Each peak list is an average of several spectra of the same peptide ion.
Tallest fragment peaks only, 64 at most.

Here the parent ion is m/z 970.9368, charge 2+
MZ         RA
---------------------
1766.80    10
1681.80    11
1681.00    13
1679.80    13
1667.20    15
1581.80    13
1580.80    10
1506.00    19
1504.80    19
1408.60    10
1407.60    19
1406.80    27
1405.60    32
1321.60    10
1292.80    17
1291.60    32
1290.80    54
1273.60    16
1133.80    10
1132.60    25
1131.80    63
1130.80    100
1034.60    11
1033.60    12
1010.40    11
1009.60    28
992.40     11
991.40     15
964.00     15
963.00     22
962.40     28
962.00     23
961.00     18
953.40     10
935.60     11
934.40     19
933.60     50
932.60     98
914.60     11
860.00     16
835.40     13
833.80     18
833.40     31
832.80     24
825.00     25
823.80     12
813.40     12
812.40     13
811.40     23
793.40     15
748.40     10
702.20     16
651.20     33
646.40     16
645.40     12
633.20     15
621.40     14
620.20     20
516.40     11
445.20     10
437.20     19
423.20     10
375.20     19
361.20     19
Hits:
1) YLC(+57.02)VDC(+57.02)PTPSQC(+57.02)VVSR (0.99)
PTMs: carbamidomethylation on C3, carbamidomethylation on C6 and carbamidomethylation on C12
Molecular formula: C80H129N23O27S3
Calculated monoisotopic mass: 1939.8590 Da
Explained intensity: 59%
Bond coverage: 12 of 15
Protein: Piwi-like protein 1 (piwil1, Q8UVX0)
Order not fixed by the main ion series: Y1-C3, C12-V13
Peak assignments: {"y3": 361.20, "y5": 620.20, "y6": 748.40, "y7": 835.40, "y8": 932.60, "y9": 1033.60, "y10": 1130.80, "y11": 1290.80, "y12": 1405.60, "y13": 1504.80, "b3": 437.20, "b5": 651.20, "b6": 811.40, "b8": 1009.60, "b11": 1321.60, "b13": 1580.80, "b14": 1679.80, "b15": 1766.80, "y8-H2O": 914.60, "y11-NH3": 1273.60, "b5-H2O": 633.20, "b6-H2O": 793.40, "b8-H2O": 991.40, "prec-H2O++": 962.00, "b6 M+1": 812.40, "y8 M+1": 933.60, "b8-H2O M+1": 992.40, "b8 M+1": 1010.40, "y10 M+1": 1131.80, "y13 M+1": 1506.00, "b14 M+1": 1681.00}

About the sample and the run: The origin of the sample is Danio rerio. The fragmentation method was CID. The fragment scans are low resolution (about ±0.5 m/z).